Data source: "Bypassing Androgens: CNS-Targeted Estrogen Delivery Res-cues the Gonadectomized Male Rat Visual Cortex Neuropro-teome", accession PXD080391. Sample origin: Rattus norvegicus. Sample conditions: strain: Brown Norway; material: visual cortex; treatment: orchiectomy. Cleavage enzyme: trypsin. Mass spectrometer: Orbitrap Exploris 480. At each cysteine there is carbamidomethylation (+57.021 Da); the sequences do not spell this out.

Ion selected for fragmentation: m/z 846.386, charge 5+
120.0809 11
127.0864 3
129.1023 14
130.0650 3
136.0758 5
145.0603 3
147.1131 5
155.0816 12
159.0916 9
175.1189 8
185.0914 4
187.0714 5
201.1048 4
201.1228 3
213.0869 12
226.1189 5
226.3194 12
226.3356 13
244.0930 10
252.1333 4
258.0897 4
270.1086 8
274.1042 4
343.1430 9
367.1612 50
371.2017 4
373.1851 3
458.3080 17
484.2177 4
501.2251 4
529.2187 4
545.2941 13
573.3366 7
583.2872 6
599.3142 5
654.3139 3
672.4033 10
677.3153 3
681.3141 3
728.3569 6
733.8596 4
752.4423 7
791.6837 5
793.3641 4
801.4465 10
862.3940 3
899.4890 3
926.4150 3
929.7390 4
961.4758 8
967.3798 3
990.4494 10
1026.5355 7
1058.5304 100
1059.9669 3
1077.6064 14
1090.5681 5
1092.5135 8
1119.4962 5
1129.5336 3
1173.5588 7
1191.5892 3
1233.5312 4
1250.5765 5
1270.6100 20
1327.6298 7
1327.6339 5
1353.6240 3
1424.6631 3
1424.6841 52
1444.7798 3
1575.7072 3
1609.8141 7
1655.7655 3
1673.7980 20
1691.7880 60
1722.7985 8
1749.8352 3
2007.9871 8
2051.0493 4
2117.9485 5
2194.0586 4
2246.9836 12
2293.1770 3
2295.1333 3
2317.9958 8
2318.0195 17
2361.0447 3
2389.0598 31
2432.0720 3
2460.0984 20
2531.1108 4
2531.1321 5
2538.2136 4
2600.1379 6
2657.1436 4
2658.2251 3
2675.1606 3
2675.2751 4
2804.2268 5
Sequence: RVDIDEFDENKFVDEHEEAAAASGEPGPDPCEVDGLLR
P(correct): 99%
Elemental formula: C179H271N49O68S
Calculated monoisotopic mass: 4226.8975 Da
Explained intensity: 58%
Backbone bonds with an ion: 26 of 37
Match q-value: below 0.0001
Species: Rattus norvegicus
Order taken from the database: R1-D3, I4-D5, F7-D8, F12-D14, H16-E17, S23-E25, G35-L37
Marked peaks: {"120.0809": "b2-NH3++", "127.0864": "PG-CO internal", "145.0603": "SG internal", "155.0816": "PG internal", "175.1189": "y1", "185.0914": "PD-CO internal", "187.0714": "GE internal", "213.0869": "PD internal", "244.0930": "EN internal", "252.1333": "PGP internal", "258.0897": "PC internal", "270.1086": "GPD internal", "274.1042": "SGE internal", "367.1612": "PGPD internal", "371.2017": "b3", "458.3080": "y4", "573.3366": "y5", "599.3142": "b5", "672.4033": "y6", "681.3141": "b11++", "728.3569": "b6", "801.4465": "y7", "926.4150": "b15++", "961.4758": "y8", "990.4494": "b8", "1058.5304": "y9", "1119.4962": "b9", "1173.5588": "y10", "1233.5312": "b10", "1270.6100": "y11", "1327.6298": "y12", "1424.6841": "y13", "1722.7985": "b14", "2117.9485": "b17", "2246.9836": "b18", "2318.0195": "b19", "2389.0598": "b20", "2460.0984": "b21", "2531.1321": "b22", "2600.1379": "b23-H2O", "2804.2268": "b25"}